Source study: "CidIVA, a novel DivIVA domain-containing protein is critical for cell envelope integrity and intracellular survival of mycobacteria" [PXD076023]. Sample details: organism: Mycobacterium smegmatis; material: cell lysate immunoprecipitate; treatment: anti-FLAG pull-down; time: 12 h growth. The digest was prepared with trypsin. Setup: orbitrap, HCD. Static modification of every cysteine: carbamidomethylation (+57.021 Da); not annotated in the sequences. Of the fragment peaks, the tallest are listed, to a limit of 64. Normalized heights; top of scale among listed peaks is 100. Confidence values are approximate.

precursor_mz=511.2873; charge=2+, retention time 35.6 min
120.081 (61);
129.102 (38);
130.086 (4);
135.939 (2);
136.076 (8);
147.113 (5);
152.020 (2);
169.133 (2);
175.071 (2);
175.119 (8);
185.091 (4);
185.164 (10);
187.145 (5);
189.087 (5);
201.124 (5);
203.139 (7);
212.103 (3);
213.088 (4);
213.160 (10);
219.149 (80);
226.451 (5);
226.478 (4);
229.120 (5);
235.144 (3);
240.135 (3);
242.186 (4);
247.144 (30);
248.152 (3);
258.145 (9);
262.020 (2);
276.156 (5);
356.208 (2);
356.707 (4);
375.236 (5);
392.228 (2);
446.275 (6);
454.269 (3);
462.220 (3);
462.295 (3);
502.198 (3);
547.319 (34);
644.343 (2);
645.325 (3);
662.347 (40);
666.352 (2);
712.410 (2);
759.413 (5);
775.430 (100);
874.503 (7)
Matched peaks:
y1 +R 175.119
y3 +SL 375.236
y4 +A 446.275
y5 +T 547.319
y6 +D 662.347
y7 +I 775.430
y8 +V 874.503
b2 +FV 247.144
y6-H2O 644.343
y6-NH3 645.325
a2 219.149
internal-VI-CO 185.164
internal-SL 201.124
internal-VI 213.160
internal-ID 229.120
imm(F) 120.081
Suggested sequence: FVIDTASLR - near certain, 99%
Formula: C46H76N12O14; Share of listed intensity explained: 72%; Cleavages seen: 7 of 8; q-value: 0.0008; Precursor neutral mass: 1020.560 Da; Stretches of unproven order: S7-L8